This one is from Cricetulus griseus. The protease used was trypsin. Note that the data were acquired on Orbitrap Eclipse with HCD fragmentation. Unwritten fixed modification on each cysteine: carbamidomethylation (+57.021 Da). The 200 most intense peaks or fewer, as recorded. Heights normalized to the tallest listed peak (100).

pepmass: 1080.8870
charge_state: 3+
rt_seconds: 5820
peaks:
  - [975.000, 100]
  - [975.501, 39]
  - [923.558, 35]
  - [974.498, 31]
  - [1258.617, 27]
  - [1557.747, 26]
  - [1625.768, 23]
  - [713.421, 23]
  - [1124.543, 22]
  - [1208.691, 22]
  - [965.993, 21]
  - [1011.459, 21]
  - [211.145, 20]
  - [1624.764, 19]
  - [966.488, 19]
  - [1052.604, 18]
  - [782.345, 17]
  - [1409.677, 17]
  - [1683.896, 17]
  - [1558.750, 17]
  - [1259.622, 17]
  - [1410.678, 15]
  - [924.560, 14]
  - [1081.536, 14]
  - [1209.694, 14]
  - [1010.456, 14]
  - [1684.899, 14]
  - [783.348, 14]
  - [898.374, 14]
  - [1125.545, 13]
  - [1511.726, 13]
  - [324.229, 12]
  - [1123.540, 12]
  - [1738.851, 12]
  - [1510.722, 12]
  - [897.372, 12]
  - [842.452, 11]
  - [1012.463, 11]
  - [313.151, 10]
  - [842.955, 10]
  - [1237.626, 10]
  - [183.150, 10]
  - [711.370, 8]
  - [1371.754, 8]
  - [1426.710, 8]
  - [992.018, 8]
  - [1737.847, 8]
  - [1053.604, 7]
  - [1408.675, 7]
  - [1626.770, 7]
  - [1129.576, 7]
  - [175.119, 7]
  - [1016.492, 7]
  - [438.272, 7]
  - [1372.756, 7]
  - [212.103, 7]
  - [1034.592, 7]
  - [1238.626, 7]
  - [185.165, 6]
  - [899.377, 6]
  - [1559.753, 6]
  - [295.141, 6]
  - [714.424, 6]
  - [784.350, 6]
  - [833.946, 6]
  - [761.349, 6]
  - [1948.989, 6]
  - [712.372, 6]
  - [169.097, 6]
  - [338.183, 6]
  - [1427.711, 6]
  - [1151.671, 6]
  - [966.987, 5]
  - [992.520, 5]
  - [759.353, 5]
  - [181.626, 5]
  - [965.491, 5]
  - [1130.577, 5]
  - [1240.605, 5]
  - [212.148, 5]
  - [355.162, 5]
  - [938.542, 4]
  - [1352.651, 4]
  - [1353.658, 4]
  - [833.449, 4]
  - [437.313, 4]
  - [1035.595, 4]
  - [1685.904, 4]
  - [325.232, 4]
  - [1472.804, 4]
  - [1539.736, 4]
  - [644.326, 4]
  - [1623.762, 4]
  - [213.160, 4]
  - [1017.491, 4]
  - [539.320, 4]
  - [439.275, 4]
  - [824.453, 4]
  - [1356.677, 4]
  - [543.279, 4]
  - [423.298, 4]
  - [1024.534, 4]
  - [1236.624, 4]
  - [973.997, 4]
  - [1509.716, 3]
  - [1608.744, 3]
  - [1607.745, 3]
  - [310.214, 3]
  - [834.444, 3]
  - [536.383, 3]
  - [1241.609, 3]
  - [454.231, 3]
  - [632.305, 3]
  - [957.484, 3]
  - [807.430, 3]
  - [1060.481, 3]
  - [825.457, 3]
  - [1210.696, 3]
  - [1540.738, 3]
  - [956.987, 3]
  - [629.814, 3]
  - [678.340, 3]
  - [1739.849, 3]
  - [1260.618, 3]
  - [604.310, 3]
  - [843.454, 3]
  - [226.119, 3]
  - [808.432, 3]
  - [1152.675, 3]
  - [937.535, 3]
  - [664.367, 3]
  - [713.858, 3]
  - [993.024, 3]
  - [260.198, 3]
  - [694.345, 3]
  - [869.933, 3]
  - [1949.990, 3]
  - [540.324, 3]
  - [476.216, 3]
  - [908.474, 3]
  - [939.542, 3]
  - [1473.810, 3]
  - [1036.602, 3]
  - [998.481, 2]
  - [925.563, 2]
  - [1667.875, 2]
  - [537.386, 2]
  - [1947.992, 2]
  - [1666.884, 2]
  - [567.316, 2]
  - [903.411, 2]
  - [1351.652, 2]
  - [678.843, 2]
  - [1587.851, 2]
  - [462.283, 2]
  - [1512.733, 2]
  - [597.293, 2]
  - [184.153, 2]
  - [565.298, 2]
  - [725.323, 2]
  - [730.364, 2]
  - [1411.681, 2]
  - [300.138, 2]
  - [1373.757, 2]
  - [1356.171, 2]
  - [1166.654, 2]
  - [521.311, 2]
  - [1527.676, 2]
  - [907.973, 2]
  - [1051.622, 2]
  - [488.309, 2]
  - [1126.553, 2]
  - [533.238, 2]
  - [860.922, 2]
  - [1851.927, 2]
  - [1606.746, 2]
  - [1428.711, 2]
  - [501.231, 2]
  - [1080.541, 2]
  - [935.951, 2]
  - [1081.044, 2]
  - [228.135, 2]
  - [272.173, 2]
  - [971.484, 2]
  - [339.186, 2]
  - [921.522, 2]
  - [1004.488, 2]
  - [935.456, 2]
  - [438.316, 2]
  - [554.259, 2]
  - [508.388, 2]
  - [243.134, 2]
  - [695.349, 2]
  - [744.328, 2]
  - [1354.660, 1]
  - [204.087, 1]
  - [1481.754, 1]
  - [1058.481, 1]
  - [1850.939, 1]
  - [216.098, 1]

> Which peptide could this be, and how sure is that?
* KDEGLTN[+0.9840]GSILEPAMPNTYGVEPLPQEVLK - 99%

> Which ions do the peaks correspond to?
b2-H2O 226.12, y2 260.20, int PNT-H2O 295.14, int PAM 300.14, int PNT 313.15, b3-H2O 355.16, int PQEV 454.23, y8^2+ 462.28, int PNTY 476.22, y4 488.31, int PNTYG 533.24, b5 543.28, int PLPQE 565.30, int PQEVL 567.32, b12^2+ 629.81, int PNTYGV 632.31, b6 644.33, int PLPQEV 664.37, b13^2+ 678.34, b13^2+ isotope 678.84, y6 713.42, b14^2+ 713.86, y6 isotope 714.42, b7 759.35, y15-H2O^2+ 833.45, y15-NH3^2+ 833.95, y15-NH3^2+ isotope 834.44, y15^2+ 842.45, y15^2+ isotope 842.96, y15^2+ 2nd isotope 843.45, b9 903.41, y16^2+ 907.97, y16^2+ isotope 908.47, y8 923.56, y8 isotope 924.56, y8 2nd isotope 925.56, b18^2+ 935.46, b18^2+ isotope 935.95, y18^2+ 992.02, y18^2+ isotope 992.52, y18^2+ 2nd isotope 993.02, b10-H2O 998.48, b10 1016.49, b10 isotope 1017.49, y9-H2O 1034.59, y9-H2O isotope 1035.60, y9-H2O 2nd isotope 1036.60, y9 1052.60, y9 isotope 1053.60, b11 1129.58, b11 isotope 1130.58, y10 1151.67, y10 isotope 1152.68, y11 1208.69, y11 isotope 1209.69, y11 2nd isotope 1210.70, b12-H2O 1240.61, b12-H2O isotope 1241.61, b12 1258.62, b12 isotope 1259.62, b12 2nd isotope 1260.62, y12 1371.75, y12 isotope 1372.76, y12 2nd isotope 1373.76, b14-NH3 1409.68, b14-NH3 isotope 1410.68, b14-NH3 2nd isotope 1411.68, b14 1426.71, b14 isotope 1427.71, b14 2nd isotope 1428.71, y13 1472.80, y13 isotope 1473.81, b15-H2O 1539.74, b15-H2O isotope 1540.74, b15 1557.75, b15 isotope 1558.75, b15 2nd isotope 1559.75, y15-NH3 1666.88, y15-NH3 isotope 1667.88, y15 1683.90, y15 isotope 1684.90, y15 2nd isotope 1685.90

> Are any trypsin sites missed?
Yes, 1; the enzyme did not cut after K1.

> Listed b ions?
b5, b6, b7, b9, b10, b11, b12, b13, b14, b15 and b18.

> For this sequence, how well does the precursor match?
From the calculated m/z, 1080.8830, an error of +3.7 ppm follows.

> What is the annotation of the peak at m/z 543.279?
You are looking at b5 at m/z 543.279, which corresponds to the first 5 residues (KDEGL), charge 1+.